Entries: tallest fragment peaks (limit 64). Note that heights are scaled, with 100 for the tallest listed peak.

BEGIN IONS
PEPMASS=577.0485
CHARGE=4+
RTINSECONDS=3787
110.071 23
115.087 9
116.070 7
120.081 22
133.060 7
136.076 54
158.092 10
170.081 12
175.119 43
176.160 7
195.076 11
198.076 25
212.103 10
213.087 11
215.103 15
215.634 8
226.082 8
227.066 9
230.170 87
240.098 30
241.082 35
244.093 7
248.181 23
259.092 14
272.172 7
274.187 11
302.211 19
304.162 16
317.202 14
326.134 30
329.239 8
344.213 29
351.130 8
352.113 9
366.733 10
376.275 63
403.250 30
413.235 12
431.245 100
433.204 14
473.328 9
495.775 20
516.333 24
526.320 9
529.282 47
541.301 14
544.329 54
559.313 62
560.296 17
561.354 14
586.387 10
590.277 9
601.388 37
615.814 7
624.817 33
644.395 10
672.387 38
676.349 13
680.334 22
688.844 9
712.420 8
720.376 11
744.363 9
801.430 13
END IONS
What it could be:
  (tmt)-NSLQEQQEEEEEARK(tmt) (99%)
PTMs: a TMT 6/10/11-plex tag on the N-terminus and a TMT 6/10/11-plex tag on K15; Theoretical neutral mass: 2304.1599 Da; Error: +2.2 ppm; Share of listed intensity explained: 46%; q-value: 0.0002; Source protein: Myosin-10 (MYH10, P35580); Position in protein: 1346-1360; Measured neutral mass: 2304.165 Da; Order not shown by the fragments: A13-R14
Ion assignments:
431.25 b2
230.17 cleaved tag
376.28 y1
544.33 b3
672.39 b4
624.82 y8++
403.25 a2
344.21 b1
516.33 a3
680.33 y9-NH3++
495.78 y6++
302.21 y3++
560.30 y7++
801.43 b5
413.24 b2-H2O
586.39 y3-NH3
644.40 a4
366.73 y4++
688.84 y9++
526.32 b3-H2O
744.36 y10-NH3++
615.81 y8-H2O++

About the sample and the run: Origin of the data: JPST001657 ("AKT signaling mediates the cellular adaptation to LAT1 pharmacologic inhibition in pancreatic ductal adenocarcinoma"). Sample organism: Homo sapiens. The sample: strain: MIA PaCa-2; material: cells. Digestion: trypsin. The instrument used was Q Exactive.